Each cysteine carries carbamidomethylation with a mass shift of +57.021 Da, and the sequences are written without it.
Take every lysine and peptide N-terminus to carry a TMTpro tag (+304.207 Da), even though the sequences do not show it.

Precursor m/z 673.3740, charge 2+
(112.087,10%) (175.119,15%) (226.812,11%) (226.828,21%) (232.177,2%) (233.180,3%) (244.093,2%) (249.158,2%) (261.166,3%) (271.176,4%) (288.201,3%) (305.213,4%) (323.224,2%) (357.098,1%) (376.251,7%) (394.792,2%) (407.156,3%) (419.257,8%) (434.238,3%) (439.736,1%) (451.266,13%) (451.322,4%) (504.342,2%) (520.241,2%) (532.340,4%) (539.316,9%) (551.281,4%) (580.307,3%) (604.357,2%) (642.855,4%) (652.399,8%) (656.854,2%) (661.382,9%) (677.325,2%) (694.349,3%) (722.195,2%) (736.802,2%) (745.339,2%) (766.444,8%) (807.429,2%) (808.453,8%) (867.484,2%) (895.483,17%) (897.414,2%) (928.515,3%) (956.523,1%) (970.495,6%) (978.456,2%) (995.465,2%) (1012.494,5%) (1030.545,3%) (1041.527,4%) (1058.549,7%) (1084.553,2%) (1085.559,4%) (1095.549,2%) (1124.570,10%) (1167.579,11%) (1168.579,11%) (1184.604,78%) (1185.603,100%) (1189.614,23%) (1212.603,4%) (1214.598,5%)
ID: AYLNEYLR
Match confidence: 0.99
Modified residues: only the fixed ones | Molecular formula: C56[13C]7H97N13[15N]2O17 | Error: -2.1 ppm | Bond coverage: 7 of 7 | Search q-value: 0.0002 | Measured neutral mass: 1344.733 Da
Marked peaks: 895.48 b5, 175.12 y1, 451.27 y3, 112.09 Imm-R-NH3, 539.32 b2, 766.44 b4, 652.40 b3, 376.25 b1, 1058.55 b6, 970.50 y7, 305.21 intact tag, 271.18 y2-NH3, 1041.53 b6-NH3, 694.35 y5, 434.24 y3-NH3, 407.16 int(NEY), 580.31 y4, 1030.55 a6, 288.20 y2, 867.48 a5, 677.33 y5-NH3, 807.43 y6, 520.24 int(YLNE)

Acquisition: Peptides were generated by digestion with trypsin. Spectrometer: Orbitrap Fusion Lumos.